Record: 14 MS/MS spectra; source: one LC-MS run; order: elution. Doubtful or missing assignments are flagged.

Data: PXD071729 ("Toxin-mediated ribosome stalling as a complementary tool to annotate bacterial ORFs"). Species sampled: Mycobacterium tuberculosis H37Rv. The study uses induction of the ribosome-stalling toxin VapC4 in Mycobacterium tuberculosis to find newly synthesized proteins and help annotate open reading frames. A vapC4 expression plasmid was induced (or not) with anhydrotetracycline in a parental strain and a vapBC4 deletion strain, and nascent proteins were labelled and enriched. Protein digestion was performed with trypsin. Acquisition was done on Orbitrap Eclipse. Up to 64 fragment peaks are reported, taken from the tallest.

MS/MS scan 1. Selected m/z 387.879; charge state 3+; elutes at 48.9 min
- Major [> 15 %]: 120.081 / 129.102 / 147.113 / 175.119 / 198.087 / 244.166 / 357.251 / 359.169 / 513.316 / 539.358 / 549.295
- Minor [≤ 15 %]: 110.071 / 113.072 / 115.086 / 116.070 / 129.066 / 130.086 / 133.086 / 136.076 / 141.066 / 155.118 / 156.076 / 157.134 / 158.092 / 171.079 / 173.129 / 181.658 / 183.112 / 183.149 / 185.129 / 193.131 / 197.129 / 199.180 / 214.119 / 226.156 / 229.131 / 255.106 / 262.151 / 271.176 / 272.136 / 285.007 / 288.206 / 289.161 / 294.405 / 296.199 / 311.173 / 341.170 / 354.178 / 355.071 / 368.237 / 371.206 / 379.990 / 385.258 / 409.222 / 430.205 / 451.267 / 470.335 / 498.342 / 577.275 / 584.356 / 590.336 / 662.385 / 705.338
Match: RSDAFAGAPIR with an M+1 precursor 0.99
Mods: none
Chemical formula: C50H81N17O15
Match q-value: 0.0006
Observed mass: 1160.615 Da (M+1 peak)
Fragment matches: y1 = 175.119 | y2 = 288.206 | y3 = 385.258 | y3²⁺ = 193.131 | y5 = 513.316 | y6 = 584.356 | b3 = 359.169 | b4 = 430.205 | b5 = 577.275 | b7 = 705.338 | y1-NH3 = 158.092 | y2-NH3 = 271.176 | y3-NH3 = 368.237 | b3-H2O²⁺ = 171.079 | Imm-F = 120.081

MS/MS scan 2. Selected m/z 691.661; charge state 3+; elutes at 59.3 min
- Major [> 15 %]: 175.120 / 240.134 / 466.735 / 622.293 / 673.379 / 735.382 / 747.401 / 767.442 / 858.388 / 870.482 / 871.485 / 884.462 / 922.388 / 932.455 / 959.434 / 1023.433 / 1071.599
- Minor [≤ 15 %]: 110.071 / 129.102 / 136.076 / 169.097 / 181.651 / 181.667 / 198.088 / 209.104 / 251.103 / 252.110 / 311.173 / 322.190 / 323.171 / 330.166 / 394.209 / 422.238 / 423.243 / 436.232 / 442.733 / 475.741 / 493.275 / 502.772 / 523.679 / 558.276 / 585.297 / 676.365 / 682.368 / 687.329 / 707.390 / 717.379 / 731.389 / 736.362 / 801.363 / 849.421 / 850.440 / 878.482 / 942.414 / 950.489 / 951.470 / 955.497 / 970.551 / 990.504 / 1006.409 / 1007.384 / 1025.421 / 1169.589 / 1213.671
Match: IAHNGEINTVTGNENWM(+15.99)R with an M+1 precursor 0.85; IAHNGEINTVTGNENW(+15.99)MR with an M+1 precursor 0.10
Mods: oxidation on M17
Chemical formula: C86H134N28O30S
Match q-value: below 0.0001
Observed mass: 2071.961 Da (M+1 peak)
Fragment matches for the leading candidate: y1 = 175.120 | y7 = 922.388 | y8 = 1023.433 | b3 = 322.190 | b4 = 436.232 | b6 = 622.293 | b7 = 735.382 | b8 = 849.421 | b9²⁺ = 475.741 | y4-CH4SO = 558.276 | y5-CH4SO = 687.329 | y6-CH4SO = 801.363 | y7-CH4SO = 858.388 | y8-CH4SO = 959.434 | y8-NH3 = 1006.409 | b7-H2O = 717.379 | b9-H2O = 932.455 | b9-H2O²⁺ = 466.735 | a7 = 707.390 | Imm-H = 110.071

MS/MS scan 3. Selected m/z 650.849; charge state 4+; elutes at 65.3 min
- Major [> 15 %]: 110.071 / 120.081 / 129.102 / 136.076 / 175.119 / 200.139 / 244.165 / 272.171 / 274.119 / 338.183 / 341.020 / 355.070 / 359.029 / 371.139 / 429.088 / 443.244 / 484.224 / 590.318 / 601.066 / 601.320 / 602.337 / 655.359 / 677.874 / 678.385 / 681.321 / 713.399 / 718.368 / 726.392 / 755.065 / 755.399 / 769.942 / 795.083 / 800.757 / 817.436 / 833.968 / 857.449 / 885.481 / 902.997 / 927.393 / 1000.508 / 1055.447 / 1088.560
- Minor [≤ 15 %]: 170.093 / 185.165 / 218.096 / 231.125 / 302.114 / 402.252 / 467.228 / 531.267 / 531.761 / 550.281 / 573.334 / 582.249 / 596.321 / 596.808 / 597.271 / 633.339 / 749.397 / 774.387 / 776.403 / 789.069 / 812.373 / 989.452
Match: AKHSGLSDHQIASLRPELAGEAGVR with an M+1 precursor 0.90
Mods: none
Chemical formula: C110H183N37O36
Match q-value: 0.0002
Observed mass: 2599.367 Da (M+1 peak)
Fragment matches: y1 = 175.119 | y4 = 402.252 | y13²⁺ = 677.874 | y14²⁺ = 713.399 | y15²⁺ = 769.942 | y16²⁺ = 833.968 | y21²⁺ = 1088.560 | y22³⁺ = 755.065 | y23³⁺ = 800.757 | b2 = 200.139 | b9²⁺ = 467.228 | b10²⁺ = 531.267 | y8-NH3 = 755.399 | Imm-H = 110.071

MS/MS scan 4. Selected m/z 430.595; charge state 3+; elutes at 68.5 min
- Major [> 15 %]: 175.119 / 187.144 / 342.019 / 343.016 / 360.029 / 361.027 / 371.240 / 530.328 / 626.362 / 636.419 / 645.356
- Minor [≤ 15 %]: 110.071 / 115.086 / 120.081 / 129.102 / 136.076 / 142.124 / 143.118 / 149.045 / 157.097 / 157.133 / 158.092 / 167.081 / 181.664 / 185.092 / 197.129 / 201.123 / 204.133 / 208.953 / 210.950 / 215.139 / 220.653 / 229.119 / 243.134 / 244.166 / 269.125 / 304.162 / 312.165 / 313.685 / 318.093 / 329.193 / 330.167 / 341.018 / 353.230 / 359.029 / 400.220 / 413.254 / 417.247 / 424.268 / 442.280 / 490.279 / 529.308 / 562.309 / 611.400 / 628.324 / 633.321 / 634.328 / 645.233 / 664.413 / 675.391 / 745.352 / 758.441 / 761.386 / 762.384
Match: RLTPPVPSIPGR 0.99
Mods: none
Chemical formula: C58H100N18O15
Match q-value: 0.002
Observed mass: 1288.763 Da
Fragment matches: y1 = 175.119 | y3 = 329.193 | y4 = 442.280 | y5 = 529.308 | y6 = 626.362 | y6²⁺ = 313.685 | b3 = 371.240 | b6 = 664.413 | y1-NH3 = 158.092 | y3-NH3 = 312.165 | y4-H2O = 424.268 | b3-H2O = 353.230 | a6 = 636.419

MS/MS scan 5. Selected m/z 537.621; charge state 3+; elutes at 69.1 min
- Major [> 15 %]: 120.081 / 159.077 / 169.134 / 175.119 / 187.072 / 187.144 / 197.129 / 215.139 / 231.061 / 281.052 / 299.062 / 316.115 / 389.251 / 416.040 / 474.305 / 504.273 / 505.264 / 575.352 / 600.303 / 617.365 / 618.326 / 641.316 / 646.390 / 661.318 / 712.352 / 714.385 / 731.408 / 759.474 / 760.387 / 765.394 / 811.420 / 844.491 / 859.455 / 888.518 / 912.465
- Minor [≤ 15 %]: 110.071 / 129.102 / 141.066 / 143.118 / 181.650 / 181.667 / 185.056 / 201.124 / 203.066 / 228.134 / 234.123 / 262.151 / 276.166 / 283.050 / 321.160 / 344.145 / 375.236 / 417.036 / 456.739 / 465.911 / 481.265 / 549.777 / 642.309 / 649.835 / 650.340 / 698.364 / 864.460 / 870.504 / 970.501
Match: TLPVTWTVAHGGSAGR with an M+1 precursor 0.99
Mods: none
Chemical formula: C71H112N22O21
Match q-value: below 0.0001
Observed mass: 1609.841 Da (M+1 peak)
Fragment matches: y1 = 175.119 | y7 = 641.316 | y7²⁺ = 321.160 | y8 = 712.352 | y9 = 811.420 | y10 = 912.465 | y10²⁺ = 456.739 | y11²⁺ = 549.777 | y12²⁺ = 600.303 | y13²⁺ = 649.835 | y14²⁺ = 698.364 | y14³⁺ = 465.911 | b2 = 215.139 | b2-H2O = 197.129 | a2 = 187.144 | Imm-H = 110.071 | y13²⁺ 13C = 650.340

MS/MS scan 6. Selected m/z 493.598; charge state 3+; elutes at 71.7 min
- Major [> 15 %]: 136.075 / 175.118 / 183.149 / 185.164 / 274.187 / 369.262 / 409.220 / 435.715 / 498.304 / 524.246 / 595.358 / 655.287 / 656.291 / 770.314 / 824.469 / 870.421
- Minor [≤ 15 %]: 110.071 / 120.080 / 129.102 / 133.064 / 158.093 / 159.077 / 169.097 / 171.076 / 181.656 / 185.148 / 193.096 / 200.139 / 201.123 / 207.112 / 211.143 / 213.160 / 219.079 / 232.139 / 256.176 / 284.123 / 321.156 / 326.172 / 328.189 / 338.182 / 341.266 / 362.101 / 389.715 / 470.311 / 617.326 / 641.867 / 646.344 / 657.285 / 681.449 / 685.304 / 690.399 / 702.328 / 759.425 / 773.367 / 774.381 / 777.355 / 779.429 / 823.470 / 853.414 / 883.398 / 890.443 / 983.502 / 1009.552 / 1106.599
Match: LVDAPLPAW(+31.99)THAR 0.85; something unlisted 0.15
Mods: dioxidation on W9
Chemical formula: C67H103N19O19
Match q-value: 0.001
Observed mass: 1477.772 Da
Fragment matches: y1 = 175.118 | y5 = 702.328 | y6 = 773.367 | y7 = 870.421 | y7²⁺ = 435.715 | y8 = 983.502 | b2 = 213.160 | b3 = 328.189 | b11²⁺ = 617.326 | y1-NH3 = 158.093 | y5-NH3 = 685.304 | a2 = 185.164 | int(DAP) = 284.123 | Imm-H = 110.071

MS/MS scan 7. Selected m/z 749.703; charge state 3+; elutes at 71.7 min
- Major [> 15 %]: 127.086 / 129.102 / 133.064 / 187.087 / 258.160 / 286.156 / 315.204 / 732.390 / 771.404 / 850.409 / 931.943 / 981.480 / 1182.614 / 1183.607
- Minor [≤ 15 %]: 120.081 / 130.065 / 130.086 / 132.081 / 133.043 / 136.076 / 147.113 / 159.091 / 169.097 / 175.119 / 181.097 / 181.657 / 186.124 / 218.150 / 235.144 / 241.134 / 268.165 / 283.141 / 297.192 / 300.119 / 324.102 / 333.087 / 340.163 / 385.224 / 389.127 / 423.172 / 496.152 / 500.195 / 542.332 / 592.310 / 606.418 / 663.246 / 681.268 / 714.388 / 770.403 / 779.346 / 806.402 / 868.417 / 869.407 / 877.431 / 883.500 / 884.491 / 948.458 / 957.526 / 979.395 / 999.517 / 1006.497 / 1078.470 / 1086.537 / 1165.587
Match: VWVYC(+57.02)GNGKPSDLGGN(+0.98)NLPAK 0.95
Mods: carbamidomethylation on C5 and deamidation on N16
Chemical formula: C99H151N27O31S
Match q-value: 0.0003
Observed mass: 2246.087 Da
Fragment matches: y1 = 147.113 | y2 = 218.150 | y3 = 315.204 | y5 = 542.332 | y7 = 714.388 | y8 = 771.404 | y9 = 884.491 | y10 = 999.517 | y11 = 1086.537 | y12 = 1183.607 | y12²⁺ = 592.310 | y16²⁺ = 770.403 | y17²⁺ = 850.409 | y18²⁺ = 931.943 | y19²⁺ = 981.480 | b2 = 286.156 | b3 = 385.224 | y1-H2O = 129.102 | y1-NH3 = 130.086 | y3-H2O = 297.192 | y12-H2O = 1165.587 | a2 = 258.160 | int(PA) = 169.097 | int(GK) = 186.124 | int(PSD) = 300.119 | int(YC(+57.02)) = 324.102 | int(C(+57.02)GNG) = 389.127 | int(VYC(+57.02)) = 423.172 | Imm-C(cam) = 133.043 | Imm-Y = 136.076 | Imm-W = 159.091

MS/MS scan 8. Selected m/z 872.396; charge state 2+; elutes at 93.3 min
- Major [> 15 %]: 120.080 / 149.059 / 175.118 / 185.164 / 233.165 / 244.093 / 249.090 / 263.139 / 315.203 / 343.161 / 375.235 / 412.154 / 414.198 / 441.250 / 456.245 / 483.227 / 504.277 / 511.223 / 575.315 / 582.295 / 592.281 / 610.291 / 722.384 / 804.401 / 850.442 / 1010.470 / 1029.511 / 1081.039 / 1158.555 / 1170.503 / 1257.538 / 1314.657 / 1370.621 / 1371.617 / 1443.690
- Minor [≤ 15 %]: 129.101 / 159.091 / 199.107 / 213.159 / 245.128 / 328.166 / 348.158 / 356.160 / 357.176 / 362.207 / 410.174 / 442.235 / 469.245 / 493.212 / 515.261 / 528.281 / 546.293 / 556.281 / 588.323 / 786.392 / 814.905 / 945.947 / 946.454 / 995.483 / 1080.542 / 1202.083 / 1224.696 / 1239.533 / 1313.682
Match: unknown
Observed mass: 1742.777 Da

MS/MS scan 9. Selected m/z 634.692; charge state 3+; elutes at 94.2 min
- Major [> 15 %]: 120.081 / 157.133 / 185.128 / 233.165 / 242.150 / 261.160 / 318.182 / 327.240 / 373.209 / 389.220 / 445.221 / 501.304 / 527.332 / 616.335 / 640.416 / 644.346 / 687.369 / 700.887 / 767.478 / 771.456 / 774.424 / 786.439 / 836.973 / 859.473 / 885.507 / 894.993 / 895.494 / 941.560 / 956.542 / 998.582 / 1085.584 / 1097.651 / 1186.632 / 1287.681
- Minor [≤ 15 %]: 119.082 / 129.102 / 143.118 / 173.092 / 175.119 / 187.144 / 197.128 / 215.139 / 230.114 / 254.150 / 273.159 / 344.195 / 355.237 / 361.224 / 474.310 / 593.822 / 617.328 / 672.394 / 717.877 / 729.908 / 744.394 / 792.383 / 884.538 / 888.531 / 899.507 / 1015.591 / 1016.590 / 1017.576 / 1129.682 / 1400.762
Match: IAGLFLTTEAVVADKPEK 0.99
Mods: none
Chemical formula: C87H144N20O27
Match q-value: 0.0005
Observed mass: 1901.054 Da
Fragment matches: y3 = 373.209 | y4 = 501.304 | y5 = 616.335 | y6 = 687.369 | y7 = 786.439 | y8 = 885.507 | y9 = 956.542 | y10 = 1085.584 | y11 = 1186.632 | y11²⁺ = 593.822 | y12 = 1287.681 | y12²⁺ = 644.346 | y13 = 1400.762 | y13²⁺ = 700.887 | y14²⁺ = 774.424 | y16²⁺ = 859.473 | y17²⁺ = 894.993 | b2 = 185.128 | b3 = 242.150 | b4 = 355.237 | b10 = 1017.576 | y1-H2O = 129.102 | a2 = 157.133 | a4 = 327.240 | int(LT-CO) = 187.144 | int(LT-H2O) = 197.128 | int(LT) = 215.139 | int(LF-CO) = 233.165 | int(LF) = 261.160 | int(GLF) = 318.182 | int(AGLF) = 389.220 | Imm-F = 120.081 | y17²⁺ 13C = 895.494

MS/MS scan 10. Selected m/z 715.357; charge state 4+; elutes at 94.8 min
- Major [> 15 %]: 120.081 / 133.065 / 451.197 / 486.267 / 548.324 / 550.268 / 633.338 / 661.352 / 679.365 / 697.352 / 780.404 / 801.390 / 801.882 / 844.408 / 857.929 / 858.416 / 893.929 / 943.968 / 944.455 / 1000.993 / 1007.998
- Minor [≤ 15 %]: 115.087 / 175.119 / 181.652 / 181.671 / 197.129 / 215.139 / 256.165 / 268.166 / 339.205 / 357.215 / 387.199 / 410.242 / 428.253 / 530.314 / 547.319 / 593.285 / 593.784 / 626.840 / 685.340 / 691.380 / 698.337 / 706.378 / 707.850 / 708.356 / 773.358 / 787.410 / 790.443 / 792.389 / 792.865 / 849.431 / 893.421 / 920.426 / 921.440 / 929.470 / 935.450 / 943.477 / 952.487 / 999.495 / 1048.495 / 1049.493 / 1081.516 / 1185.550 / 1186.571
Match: LTEPHIVPIHDYGEINGQFFVEM(+15.99)R with an M+1 precursor 0.85; LTEPHIVPIHDYGEIN(+0.98)GQFFVEM(+15.99)R 0.15
Mods: oxidation on M23
Chemical formula: C130H193N33O38S
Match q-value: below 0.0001
Observed mass: 2857.399 Da (M+1 peak)
Fragment matches for the leading candidate: y1 = 175.119 | y3 = 451.197 | y4 = 550.268 | y6 = 844.408 | b2 = 215.139 | b6 = 691.380 | b7 = 790.443 | b11²⁺ = 626.840 | b14²⁺ = 801.390 | b15²⁺ = 857.929 | b17²⁺ = 943.477 | y3-CH4SO = 387.199 | y4-CH4SO = 486.267 | y5-CH4SO = 633.338 | y6-CH4SO = 780.404 | y15-H2O²⁺ = 920.426 | b2-H2O = 197.129 | b14-H2O²⁺ = 792.389 | Imm-F = 120.081

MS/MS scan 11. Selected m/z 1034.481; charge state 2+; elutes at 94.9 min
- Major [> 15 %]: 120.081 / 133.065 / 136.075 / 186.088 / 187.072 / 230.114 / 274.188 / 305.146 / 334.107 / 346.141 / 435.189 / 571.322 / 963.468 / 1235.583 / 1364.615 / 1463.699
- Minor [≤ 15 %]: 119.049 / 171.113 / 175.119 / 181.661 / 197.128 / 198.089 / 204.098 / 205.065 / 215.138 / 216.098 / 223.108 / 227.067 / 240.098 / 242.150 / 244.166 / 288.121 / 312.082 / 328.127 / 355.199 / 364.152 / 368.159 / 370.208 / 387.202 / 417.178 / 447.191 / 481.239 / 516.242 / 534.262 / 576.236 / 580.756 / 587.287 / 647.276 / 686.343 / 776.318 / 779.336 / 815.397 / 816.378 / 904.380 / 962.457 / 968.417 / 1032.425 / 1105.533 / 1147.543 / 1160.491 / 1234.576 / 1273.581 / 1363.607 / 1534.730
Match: ESFAVAVESN(+0.98)AFEDPAEVR 0.40; something unlisted 0.60
Observed mass: 2066.947 Da
Fragment matches: y1 = 175.119 | y2 = 274.188 | y5 = 571.322 | y6 = 686.343 | y7 = 815.397 | y8 = 962.457 | y12 = 1364.615 | y14 = 1534.730 | b3 = 364.152 | b4 = 435.189 | b5 = 534.262 | b3-H2O = 346.141 | b4-H2O = 417.178 | b5-H2O = 516.242 | b6-H2O = 587.287 | int(AVA) = 242.150 | Imm-F = 120.081

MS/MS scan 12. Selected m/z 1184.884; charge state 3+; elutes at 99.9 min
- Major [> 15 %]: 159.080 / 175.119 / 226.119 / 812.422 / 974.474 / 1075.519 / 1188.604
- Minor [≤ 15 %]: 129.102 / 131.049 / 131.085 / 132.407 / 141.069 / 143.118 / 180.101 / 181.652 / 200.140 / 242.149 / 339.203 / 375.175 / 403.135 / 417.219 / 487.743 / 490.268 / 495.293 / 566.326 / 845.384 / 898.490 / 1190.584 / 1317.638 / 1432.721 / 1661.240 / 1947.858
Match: AVGM(+15.99)DDEDFAKPQIGVASSWNEITPC(+57.02)NLSLDR with an M+1 precursor 0.45; AVGM(+15.99)DDEDFAKPQIGVASSWN(+0.98)EITPC(+57.02)NLSLDR 0.40; something unlisted 0.15
Observed mass: 3551.630 Da (M+1 peak)
Fragment matches for the leading candidate: y1 = 175.119 | y4 = 490.268 | y8 = 974.474 | y8²⁺ = 487.743 | y9 = 1075.519 | y10 = 1188.604 | y11 = 1317.638 | b4 = 375.175 | b16²⁺ = 845.384 | a2 = 143.118 | a3 = 200.140 | int(PQ) = 226.119 | int(QI) = 242.149 | int(PQI) = 339.203 | int(PQIGV) = 495.293 | int(PQIGVA) = 566.326

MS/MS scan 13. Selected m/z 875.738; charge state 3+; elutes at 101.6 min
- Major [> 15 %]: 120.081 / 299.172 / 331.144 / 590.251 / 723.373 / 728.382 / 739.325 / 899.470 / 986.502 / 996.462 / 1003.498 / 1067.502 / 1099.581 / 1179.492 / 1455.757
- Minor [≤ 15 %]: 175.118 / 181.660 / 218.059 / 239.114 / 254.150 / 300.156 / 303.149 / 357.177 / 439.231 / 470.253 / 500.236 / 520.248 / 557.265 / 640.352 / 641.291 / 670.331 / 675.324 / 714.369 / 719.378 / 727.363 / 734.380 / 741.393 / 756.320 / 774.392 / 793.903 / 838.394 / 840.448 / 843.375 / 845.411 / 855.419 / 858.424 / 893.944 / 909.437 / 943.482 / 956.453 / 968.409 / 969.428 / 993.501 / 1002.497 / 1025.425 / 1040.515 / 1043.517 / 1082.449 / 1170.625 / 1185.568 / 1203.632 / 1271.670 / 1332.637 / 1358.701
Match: C(+57.02)GIPDSGVGLTQFLPGGPDDSDYTR with an M+1 precursor 0.99
Mods: carbamidomethylation on C1
Chemical formula: C112H170N30O41S
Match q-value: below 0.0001
Observed mass: 2624.192 Da (M+1 peak)
Fragment matches: y1 = 175.118 | y3 = 439.231 | y5 = 641.291 | y6 = 756.320 | y8 = 968.409 | y9 = 1025.425 | y10 = 1082.449 | y11 = 1179.492 | y11²⁺ = 590.251 | b2 = 218.059 | b3 = 331.144 | b9 = 843.375 | b10 = 956.453 | b12 = 1185.568 | b13 = 1332.637 | a3 = 303.149 | Imm-F = 120.081

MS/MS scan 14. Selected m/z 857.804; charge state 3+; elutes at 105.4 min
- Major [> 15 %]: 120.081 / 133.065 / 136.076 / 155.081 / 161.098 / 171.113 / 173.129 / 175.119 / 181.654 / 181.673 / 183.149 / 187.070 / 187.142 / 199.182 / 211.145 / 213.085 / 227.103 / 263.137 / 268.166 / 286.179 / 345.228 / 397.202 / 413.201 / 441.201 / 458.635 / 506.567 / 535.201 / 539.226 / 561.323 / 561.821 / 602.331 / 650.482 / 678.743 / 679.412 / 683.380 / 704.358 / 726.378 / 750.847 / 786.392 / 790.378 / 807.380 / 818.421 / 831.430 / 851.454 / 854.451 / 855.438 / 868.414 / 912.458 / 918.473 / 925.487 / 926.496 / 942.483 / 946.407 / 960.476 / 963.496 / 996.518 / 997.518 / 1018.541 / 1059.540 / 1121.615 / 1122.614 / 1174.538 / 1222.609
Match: KTLDPAVEPAVLLYVESDNVAAVR with an M+2 precursor 0.90
Mods: none
Chemical formula: C115H189N29O37
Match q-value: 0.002
Observed mass: 2570.390 Da (M+2 peak)
Fragment matches: y1 = 175.119 | y3 = 345.228 | y8 = 831.430 | y9 = 960.476 | y10 = 1059.540 | y11 = 1222.609 | b8 = 854.451 | b11 = 1121.615 | b11²⁺ = 561.323 | y7-H2O = 726.378 | prec-NH3³⁺ = 851.454 | int(PAV) = 268.166 | Imm-Y = 136.076 | b11²⁺ 13C = 561.821 | b11 13C = 1122.614